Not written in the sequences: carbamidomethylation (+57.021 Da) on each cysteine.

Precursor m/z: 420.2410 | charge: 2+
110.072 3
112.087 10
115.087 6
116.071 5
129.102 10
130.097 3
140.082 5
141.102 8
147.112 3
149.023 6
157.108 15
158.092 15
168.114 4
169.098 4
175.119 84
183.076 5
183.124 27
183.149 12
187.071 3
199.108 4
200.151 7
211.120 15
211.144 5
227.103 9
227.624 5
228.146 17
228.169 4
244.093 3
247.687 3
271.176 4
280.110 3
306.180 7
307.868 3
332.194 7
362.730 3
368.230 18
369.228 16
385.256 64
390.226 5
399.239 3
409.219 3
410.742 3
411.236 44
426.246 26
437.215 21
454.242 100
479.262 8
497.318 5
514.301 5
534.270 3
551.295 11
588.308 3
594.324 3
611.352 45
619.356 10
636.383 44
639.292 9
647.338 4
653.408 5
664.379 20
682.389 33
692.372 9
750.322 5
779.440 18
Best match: DAGVKPPR - 0.98
Theoretical neutral mass: 838.4661 Da
Error: +1.6 ppm
Explained intensity: 28%
Backbone bonds with an ion: 6 of 7
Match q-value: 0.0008
Source protein: Probable respiratory nitrate reductase (Delta chain) NarJ (narJ, O06561)
Organism: Mycobacterium tuberculosis
Order not shown by the fragments: none
Annotated peaks:
112.087 → imm(R-NH3)
157.108 → y1-H2O
158.092 → y1-NH3
175.119 → y1
187.071 → b2
244.093 → b3
362.730 → y7 2+
369.228 → y3
411.236 → prec-H2O 2+
497.318 → y4
636.383 → y6-NH3
653.408 → y6
Apparently also in the isolation window: RAPEPIR (2+), giving b2 228.146, y3 385.256, b4 454.242, y4 514.301, b5 551.295, y5 611.352, b6 664.379, y6 682.389

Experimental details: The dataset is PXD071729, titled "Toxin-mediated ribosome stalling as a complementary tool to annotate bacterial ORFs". Taxon: Mycobacterium tuberculosis H37Rv. Protein cleavage by trypsin. Instrument | Orbitrap Eclipse.